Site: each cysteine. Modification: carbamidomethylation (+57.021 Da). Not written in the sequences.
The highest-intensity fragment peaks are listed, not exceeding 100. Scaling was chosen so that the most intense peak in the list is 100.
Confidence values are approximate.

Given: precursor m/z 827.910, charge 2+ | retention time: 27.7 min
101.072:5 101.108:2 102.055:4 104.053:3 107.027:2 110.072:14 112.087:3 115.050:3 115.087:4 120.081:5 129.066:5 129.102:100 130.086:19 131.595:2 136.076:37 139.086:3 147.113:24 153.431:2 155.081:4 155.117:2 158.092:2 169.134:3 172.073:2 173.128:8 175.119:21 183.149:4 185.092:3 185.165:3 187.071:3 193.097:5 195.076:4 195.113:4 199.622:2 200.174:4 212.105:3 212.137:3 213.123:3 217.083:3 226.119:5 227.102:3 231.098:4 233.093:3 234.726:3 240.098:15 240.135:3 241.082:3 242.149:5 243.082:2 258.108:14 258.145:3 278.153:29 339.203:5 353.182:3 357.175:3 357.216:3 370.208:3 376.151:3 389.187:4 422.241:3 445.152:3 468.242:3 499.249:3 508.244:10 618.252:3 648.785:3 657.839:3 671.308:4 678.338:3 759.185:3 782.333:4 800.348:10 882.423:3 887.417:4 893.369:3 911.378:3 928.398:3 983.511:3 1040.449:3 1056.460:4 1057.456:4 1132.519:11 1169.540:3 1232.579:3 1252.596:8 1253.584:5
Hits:
* KVEQLQQEYTEMK picked at isotope +1	highly likely, 90%
Modifications: none; Formula: C71H116N18O25S; Theoretical neutral mass: 1652.8080 Da; Bond coverage: 9 of 12; Protein: E3 ubiquitin/ISG15 ligase TRIM25 (TRIM25, Q14258); Protein positions: 237-249; Protein's organism: Homo sapiens; Stretches of unproven order: K1-E3, T10-E11
Fragment matches:
101.072 → Imm-Q
101.108 → a1
102.055 → Imm-E
104.053 → Imm-M
129.102 → y1-H2O
130.086 → y1-NH3
136.076 → Imm-Y
147.113 → y1
200.174 → a2
278.153 → y2
339.203 → b3-H2O
357.175 → int(VEQ)
357.216 → b3
370.208 → int(QLQ)
389.187 → y3-H2O
468.242 → b4-NH3
499.249 → int(EQLQ)
508.244 → y4
671.308 → y5
782.333 → y6-H2O
800.348 → y6
911.378 → y7-NH3
928.398 → y7
983.511 → b8
1056.460 → y8
1057.456 → y8+i
1169.540 → y9

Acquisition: The sample was taken from Homo sapiens. Sample conditions: strain: primary human umbilical vein endothelial cells (HUVEC); material: cells; extract: nuclear protein fraction; treatment: untreated control; method: Q Exactive, data-dependent label-free. Enzyme used for proteolysis: trypsin. MS/MS fragmentation: HCD.